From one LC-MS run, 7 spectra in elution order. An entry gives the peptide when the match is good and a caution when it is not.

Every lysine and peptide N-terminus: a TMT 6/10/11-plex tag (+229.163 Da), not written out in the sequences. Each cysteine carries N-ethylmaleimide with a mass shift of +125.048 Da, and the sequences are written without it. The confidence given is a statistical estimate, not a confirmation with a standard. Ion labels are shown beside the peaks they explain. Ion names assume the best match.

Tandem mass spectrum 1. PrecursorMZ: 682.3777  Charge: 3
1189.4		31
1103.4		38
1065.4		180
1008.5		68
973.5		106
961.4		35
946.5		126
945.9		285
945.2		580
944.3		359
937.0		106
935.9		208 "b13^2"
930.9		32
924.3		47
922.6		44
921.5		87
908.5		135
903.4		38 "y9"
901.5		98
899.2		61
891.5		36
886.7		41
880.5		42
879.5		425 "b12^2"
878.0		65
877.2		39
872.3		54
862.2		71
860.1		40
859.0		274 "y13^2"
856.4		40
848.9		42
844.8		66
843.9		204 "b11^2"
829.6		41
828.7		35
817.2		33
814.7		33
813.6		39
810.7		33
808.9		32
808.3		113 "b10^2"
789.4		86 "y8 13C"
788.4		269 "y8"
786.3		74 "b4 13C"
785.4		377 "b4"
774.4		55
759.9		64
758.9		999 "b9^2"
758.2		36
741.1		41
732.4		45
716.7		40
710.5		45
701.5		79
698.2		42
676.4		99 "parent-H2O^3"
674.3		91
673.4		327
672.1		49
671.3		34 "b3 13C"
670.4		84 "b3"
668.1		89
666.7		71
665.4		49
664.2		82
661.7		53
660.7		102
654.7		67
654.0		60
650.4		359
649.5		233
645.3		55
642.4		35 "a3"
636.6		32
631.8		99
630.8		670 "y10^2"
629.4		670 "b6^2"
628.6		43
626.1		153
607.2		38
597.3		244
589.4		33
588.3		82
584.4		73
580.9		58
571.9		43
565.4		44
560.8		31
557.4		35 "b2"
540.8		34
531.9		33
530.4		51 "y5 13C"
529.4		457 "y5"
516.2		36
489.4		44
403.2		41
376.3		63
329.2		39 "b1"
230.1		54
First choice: VCIDKDSGDVAALR, probability 99%

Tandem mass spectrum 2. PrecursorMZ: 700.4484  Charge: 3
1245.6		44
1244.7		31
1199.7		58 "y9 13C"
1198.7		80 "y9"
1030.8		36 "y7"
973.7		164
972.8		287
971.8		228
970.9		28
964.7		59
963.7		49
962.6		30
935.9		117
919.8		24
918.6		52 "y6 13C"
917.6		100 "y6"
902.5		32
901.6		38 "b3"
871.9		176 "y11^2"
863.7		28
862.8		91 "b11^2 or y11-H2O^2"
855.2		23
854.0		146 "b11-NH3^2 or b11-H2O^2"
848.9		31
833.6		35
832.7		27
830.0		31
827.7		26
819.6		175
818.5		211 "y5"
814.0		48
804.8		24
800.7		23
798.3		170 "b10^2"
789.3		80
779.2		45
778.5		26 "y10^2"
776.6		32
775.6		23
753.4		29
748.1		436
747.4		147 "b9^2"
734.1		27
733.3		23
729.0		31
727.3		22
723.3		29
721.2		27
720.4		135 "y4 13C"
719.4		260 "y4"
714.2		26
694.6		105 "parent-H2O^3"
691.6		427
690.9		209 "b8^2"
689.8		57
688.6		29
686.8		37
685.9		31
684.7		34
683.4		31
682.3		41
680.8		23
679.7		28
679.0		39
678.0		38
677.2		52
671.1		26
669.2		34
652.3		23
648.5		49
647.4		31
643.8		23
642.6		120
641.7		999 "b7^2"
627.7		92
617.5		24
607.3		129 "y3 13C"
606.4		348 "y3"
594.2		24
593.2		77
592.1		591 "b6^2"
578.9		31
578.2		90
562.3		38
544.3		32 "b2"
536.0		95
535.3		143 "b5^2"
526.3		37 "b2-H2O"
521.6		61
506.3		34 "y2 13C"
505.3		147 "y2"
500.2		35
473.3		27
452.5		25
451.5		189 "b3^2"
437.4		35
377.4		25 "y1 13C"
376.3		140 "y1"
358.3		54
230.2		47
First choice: QWKPALVVLTEK, probability 99%

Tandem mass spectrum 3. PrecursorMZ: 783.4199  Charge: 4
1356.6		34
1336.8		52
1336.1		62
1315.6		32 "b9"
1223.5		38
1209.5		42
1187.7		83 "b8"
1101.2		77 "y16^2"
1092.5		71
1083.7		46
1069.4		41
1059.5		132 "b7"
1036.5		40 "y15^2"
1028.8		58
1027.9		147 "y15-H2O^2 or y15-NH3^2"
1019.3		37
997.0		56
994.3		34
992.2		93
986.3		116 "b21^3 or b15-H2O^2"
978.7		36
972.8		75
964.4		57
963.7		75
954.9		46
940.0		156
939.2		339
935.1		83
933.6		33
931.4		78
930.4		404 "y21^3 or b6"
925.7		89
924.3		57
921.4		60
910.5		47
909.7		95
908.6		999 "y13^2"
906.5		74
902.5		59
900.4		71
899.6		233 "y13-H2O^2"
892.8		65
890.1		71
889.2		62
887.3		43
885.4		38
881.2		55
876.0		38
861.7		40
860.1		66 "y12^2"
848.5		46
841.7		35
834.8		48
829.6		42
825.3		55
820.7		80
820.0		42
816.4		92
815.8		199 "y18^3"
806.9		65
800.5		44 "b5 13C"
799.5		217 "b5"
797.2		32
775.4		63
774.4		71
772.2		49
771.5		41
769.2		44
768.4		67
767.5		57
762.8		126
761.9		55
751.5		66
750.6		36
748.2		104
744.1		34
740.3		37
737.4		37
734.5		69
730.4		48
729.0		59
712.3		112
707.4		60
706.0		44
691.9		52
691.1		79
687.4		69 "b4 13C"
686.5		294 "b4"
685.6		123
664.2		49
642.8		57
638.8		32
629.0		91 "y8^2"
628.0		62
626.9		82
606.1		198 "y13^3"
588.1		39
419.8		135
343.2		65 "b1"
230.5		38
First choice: IPMDIMEQQPFLSDNKPLDRER, probability 99%

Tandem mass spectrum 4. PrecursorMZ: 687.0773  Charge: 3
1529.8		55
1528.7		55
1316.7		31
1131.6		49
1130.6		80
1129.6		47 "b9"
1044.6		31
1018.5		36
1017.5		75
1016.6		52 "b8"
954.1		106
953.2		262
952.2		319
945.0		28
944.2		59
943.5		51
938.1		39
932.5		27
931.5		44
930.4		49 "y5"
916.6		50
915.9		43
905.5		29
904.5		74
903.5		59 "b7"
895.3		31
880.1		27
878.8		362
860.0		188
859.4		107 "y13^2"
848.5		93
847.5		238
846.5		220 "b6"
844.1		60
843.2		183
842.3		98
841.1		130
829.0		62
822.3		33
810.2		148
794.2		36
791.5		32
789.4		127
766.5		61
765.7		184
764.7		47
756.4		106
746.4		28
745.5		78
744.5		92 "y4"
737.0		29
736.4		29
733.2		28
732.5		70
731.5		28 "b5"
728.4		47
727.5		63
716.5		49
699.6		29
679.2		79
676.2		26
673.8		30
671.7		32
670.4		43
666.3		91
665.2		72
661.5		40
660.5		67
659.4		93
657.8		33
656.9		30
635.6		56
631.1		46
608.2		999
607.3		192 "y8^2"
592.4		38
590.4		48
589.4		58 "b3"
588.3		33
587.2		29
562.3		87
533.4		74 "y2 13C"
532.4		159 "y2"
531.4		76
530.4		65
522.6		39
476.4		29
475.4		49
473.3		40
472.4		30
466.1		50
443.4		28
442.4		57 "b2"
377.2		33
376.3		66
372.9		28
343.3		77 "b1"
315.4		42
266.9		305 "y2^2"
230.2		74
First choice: IVFAADGLLWPDKR, probability 99%

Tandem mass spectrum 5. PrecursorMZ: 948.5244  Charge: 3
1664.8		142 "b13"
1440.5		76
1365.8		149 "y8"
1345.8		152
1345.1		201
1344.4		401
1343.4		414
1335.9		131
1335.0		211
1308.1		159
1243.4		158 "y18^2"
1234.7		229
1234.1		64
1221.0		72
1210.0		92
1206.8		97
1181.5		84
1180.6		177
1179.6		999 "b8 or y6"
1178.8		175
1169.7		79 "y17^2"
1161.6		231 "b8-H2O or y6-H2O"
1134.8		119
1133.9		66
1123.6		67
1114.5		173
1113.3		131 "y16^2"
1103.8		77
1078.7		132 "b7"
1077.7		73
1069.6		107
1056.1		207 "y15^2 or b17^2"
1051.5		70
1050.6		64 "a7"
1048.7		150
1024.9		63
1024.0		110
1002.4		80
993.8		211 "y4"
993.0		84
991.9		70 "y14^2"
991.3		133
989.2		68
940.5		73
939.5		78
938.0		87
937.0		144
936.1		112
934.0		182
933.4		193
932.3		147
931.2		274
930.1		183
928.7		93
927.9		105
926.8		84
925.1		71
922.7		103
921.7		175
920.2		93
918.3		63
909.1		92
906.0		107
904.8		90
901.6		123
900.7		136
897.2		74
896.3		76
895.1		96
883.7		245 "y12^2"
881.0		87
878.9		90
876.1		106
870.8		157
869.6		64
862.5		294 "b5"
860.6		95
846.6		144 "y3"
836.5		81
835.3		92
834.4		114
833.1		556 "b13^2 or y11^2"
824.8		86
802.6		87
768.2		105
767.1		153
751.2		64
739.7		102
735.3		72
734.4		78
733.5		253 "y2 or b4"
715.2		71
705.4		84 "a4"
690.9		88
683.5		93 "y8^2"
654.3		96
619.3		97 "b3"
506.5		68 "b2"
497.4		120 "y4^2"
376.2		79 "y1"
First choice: EFLNESETPMASVGEFLKK, probability 99%

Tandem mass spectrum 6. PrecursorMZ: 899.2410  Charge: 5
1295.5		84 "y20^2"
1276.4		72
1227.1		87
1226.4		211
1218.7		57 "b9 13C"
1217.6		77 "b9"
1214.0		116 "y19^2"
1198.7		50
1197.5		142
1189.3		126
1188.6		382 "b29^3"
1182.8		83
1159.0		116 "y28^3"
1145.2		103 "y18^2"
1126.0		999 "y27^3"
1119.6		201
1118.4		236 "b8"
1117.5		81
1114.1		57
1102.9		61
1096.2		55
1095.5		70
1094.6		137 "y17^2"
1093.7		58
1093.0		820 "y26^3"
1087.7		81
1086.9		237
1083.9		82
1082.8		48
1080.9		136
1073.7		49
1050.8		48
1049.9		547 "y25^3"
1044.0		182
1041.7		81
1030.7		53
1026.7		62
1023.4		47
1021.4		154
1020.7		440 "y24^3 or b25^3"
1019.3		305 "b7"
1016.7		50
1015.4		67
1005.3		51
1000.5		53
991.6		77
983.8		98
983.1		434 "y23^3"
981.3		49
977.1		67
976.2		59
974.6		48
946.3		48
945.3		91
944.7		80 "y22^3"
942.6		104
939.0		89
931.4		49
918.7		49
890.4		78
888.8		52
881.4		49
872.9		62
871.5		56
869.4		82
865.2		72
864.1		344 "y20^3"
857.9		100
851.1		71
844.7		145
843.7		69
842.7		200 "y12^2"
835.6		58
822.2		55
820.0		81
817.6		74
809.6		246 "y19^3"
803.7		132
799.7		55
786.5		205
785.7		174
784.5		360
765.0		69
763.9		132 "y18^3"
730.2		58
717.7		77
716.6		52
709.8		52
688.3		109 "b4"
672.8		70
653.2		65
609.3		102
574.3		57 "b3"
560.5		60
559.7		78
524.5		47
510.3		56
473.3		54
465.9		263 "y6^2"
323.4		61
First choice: DDNNESDVVESLDEIYHTGTFAQIHEMQDLGDKLR, probability 99%

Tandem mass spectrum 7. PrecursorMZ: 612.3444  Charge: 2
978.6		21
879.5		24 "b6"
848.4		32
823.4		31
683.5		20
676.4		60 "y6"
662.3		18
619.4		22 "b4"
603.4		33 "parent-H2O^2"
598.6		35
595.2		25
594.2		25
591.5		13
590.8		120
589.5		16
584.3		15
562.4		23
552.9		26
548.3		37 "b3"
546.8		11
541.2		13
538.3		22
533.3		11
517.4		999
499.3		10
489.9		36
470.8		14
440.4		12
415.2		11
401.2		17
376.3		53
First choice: GM[Oxidation]NALFGLR, probability 70%

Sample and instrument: The sample analysed here came from Mus musculus. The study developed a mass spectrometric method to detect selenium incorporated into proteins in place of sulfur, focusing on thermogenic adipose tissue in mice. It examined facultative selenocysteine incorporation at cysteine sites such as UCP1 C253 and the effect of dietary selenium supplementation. Protease used: trypsin. Acquisition details: instrument LTQ Orbitrap Velos, fragmentation CID. Fragments were measured at unit resolution, so match them within 0.5 m/z.